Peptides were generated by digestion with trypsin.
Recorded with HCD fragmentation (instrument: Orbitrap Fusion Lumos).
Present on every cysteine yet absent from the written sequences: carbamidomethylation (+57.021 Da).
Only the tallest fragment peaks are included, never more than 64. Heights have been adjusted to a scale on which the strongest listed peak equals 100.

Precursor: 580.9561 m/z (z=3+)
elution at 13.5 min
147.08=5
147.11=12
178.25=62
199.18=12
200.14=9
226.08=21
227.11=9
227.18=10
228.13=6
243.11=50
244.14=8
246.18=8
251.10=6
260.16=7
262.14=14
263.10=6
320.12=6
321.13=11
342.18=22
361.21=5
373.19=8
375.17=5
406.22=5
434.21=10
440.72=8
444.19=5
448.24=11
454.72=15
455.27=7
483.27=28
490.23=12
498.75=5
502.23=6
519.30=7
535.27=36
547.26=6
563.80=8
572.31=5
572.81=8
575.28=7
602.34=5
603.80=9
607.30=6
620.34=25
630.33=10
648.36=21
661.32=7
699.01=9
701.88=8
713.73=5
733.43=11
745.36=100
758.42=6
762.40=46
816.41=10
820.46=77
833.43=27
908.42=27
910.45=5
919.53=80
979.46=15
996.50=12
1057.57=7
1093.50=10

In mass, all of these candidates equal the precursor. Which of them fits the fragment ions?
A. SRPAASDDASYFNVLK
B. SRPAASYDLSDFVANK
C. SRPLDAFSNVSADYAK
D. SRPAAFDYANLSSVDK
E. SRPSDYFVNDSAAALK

The answer is D. Looking at matched b and y ions, we get 3 for A, 3 for B, 3 for C, 22 for D and 2 for E.

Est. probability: 99%
Peak identities:
- y1, 147.11
- NL-28 internal, 200.14
- b2-17, 227.11
- NL internal, 228.13
- b2, 244.14
- y2, 262.14
- FD internal, 263.10
- y3, 361.21
- b7(2+), 373.19
- y4, 448.24
- b8(2+), 454.72
- a5, 455.27
- b5, 483.27
- b9(2+), 490.23
- y9(2+), 498.75
- PAAFD internal, 502.23
- y5, 535.27
- b10(2+), 547.26
- precursor-17(3+), 575.28
- a6, 602.34
- b11(2+), 603.80
- b6, 630.33
- y6, 648.36
- b7, 745.36
- y7, 762.40
- y8-17, 816.41
- y8, 833.43
- b8, 908.42
- b9, 979.46
- y9, 996.50
- b10, 1093.50